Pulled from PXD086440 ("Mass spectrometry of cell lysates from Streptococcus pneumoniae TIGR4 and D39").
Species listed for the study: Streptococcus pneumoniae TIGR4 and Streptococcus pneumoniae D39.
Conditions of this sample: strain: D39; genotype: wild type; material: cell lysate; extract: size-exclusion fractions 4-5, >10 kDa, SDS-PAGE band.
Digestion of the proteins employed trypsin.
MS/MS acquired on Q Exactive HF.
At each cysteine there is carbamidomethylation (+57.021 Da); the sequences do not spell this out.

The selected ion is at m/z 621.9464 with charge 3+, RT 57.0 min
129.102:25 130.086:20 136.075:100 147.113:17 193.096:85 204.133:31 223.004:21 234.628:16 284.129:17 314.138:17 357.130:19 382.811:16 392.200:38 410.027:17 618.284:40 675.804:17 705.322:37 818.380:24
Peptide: GYPTDM[Oxidation]DHIISPEGMGK
Confidence: 90%
Molecular formula: C79H122N20O28S2
Precursor mass error: -0.3 ppm
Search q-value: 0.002
Protein's organism: Streptococcus pneumoniae
Marked peaks:
mz,ion
129.102,y1-H2O
130.086,y1-NH3
136.075,imm Y
147.113,y1
193.096,a2
204.133,y2
392.200,y4
618.284,y6
705.322,y7